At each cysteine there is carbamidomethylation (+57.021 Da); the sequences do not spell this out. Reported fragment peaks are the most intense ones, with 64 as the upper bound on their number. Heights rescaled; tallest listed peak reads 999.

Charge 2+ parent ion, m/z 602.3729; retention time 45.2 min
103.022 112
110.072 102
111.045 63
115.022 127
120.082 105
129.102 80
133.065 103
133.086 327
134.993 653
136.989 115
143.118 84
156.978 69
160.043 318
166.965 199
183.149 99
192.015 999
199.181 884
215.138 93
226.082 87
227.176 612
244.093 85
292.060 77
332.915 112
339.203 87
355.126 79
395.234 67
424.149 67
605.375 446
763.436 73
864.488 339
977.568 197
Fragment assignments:
ion	m/z
a2	199.181
b2	227.176
y5	605.375
y8	864.488
y9	977.568
internal PLQ	339.203
y7	763.436
y3	395.234
Leading candidate: LLLTGTPLQNK(+6)
Match confidence: likely, 80%
Lower-ranked matches: ILLTGTPLQNK(+6) (unlikely, 15%)
Mass alone cannot separate the I and L versions.

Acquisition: The origin of the sample is Mus musculus. Sample conditions: material: embryonic stem cells; silac mix: Tet1 FLAG IP (light) vs empty vector IP (heavy). Peptides were generated by digestion with trypsin. How were the spectra acquired? On LTQ Orbitrap Velos, using HCD.